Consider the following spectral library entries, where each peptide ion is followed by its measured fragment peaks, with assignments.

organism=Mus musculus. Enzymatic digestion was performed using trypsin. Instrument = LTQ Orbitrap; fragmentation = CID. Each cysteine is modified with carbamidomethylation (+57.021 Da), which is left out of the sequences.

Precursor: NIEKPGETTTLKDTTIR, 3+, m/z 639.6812
200.139 <0.06> "a2"; 211.107 <0.03> "b2-NH3"; 222.123 <0.02>; 228.133 <0.03> "b2"; 240.133 <0.04>; 322.139 <0.01>; 339.166 <0.01> "b3-H2O"; 340.149 <0.01> "b3-NH3"
357.176 <0.07> "b3"; 367.213 <0.02> "y6^2"; 389.250 <0.01> "y3"; 412.218 <0.01> "int(EKPG)"; 423.754 <0.01> "y7^2"; 468.244 <0.01> "b4-NH3"; 474.278 <0.02> "y8^2"; 490.297 <0.21> "y4"
518.257 <0.01>; 520.956 <0.04> "y14^3"; 524.801 <0.01> "y9^2"; 527.262 <0.01> "b10-H2O^2"; 541.260 <0.01>; 557.967 <0.07>; 563.970 <0.02> "y15^3"; 575.325 <0.13> "y10^2"
580.343 <0.01>; 601.665 <0.04> "y16^3"; 604.993 <0.05>; 605.324 <0.30> "y5"; 613.324 <0.02>; 619.000 <0.08>; 621.997 <0.02>; 622.365 <0.03>
625.003 <0.02>; 627.672 <0.06>; 628.003 <0.11>; 668.356 <0.03> "y12^2"; 685.864 <0.02>; 686.366 <0.02>; 694.869 <0.01>; 698.873 <0.02>
705.856 <0.01> "b13-NH3^2"; 707.878 <0.06> "y13-H2O^2"; 714.370 <0.05> "b13^2"; 716.883 <1.00> "y13^2"; 733.417 <0.13> "y6"; 768.386 <0.03> "b7"; 771.926 <0.02> "y14-H2O^2"; 780.930 <0.19> "y14^2"
827.442 <0.02>; 828.444 <0.02>; 836.446 <0.16> "y15-H2O^2"; 836.947 <0.19> "y15-H2O^2 isotope"; 845.450 <0.36> "y15^2"; 846.501 <0.04> "y7"; 925.458 <0.01>; 943.468 <0.02>
947.547 <0.03> "y8"; 1048.596 <0.01> "y9"; 1071.527 <0.01> "b10"; 1149.642 <0.01> "y10"; 1184.610 <0.02> "b11"
Posterior probability: 0.99